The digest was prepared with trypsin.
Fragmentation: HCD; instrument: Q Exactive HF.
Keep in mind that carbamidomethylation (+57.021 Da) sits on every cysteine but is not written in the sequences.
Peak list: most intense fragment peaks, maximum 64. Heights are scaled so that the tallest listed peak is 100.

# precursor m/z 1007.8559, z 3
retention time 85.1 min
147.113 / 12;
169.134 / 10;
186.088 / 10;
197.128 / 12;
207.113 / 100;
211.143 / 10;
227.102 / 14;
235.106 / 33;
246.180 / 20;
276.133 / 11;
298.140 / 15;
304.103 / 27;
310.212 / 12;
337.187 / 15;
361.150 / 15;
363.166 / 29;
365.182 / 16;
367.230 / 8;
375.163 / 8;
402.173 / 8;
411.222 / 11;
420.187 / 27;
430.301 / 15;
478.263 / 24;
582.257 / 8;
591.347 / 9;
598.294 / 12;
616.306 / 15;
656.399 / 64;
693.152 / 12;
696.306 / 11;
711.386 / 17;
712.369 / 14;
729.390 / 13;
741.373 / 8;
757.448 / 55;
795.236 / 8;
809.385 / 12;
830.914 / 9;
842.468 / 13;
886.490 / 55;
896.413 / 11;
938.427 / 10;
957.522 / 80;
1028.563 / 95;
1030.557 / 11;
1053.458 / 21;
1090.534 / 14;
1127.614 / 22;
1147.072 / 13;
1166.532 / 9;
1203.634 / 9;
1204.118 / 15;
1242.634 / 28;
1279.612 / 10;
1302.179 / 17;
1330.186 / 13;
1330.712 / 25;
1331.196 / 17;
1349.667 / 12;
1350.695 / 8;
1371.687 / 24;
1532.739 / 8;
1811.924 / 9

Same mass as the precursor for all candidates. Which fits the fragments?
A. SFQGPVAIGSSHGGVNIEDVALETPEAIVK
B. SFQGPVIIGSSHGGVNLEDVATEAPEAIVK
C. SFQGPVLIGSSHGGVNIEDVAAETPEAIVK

The answer is C.

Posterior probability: 0.99
Peak assignments: 147.113 (y1) | 169.134 (int(PV-CO)) | 186.088 (int(QG)) | 197.128 (int(PV)) | 207.113 (a2) | 227.102 (int(PE)) | 235.106 (b2) | 246.180 (y2) | 276.133 (int(FQ)) | 298.140 (int(PEA)) | 310.212 (int(PVL)) | 363.166 (b3) | 367.230 (int(GPVL)) | 402.173 (b4-H2O) | 411.222 (int(PEAI)) | 420.187 (b4) | 430.301 (y4) | 598.294 (b6-H2O) | 616.306 (b6) | 656.399 (y6) | 711.386 (b7-H2O) | 712.369 (b15²⁺) | 729.390 (b7) | 757.448 (y7) | 842.468 (b8) | 886.490 (y8) | 957.522 (y9) | 1028.563 (y10) | 1090.534 (y22²⁺) | 1127.614 (y11) | 1147.072 (y23²⁺) | 1203.634 (y24²⁺) | 1242.634 (y12) | 1330.186 (y27²⁺) | 1371.687 (y13) | 1811.924 (y18)